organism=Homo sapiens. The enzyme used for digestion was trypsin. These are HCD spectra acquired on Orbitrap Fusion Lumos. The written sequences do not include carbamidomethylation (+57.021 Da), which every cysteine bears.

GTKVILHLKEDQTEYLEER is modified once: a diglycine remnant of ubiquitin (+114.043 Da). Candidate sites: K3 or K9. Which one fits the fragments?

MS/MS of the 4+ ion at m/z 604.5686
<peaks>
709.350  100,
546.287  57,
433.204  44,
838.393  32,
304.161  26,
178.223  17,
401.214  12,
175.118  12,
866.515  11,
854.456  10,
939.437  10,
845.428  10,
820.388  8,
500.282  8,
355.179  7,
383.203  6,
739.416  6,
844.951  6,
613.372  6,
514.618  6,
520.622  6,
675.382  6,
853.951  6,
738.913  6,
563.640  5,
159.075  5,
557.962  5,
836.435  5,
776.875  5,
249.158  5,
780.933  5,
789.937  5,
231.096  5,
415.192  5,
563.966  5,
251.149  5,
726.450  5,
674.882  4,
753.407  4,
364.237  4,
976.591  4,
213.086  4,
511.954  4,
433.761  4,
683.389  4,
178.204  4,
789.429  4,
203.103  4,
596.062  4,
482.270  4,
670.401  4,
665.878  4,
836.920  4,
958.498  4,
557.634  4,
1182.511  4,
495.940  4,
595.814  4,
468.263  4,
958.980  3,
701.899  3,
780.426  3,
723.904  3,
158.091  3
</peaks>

Compatible with b3 at 401.214, b4 at 500.282 and b5 at 613.372: K3. Not compatible: K9. Site assignment: K3 (GTK(+114.04)VILHLKEDQTEYLEER).

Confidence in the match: 0.99
Matched peaks:
  158.091 y1-NH3
  159.075 b2
  175.118 y1
  203.103 int TE-CO
  213.086 int TE-H2O
  231.096 int TE
  251.149 int LH
  304.161 y2
  355.179 y5^2
  383.203 b3-H2O
  401.214 b3
  415.192 y3-H2O
  433.204 y3
  482.270 b4-H2O
  500.282 b4
  546.287 y4
  613.372 b5
  665.878 b11-H2O^2
  674.882 b11^2
  675.382 b11^2 13C
  709.350 y5
  726.450 b6
  738.913 b12^2
  739.416 b12^2 13C
  776.875 y12^2
  780.426 b13-H2O^2
  780.933 b13-H2O^2 13C
  789.429 b13^2
  789.937 b13^2 13C
  820.388 y6-H2O
  838.393 y6
  844.951 b14-H2O^2
  853.951 b14^2
  854.456 b14^2 13C
  939.437 y7
  958.498 y15^2
  976.591 b8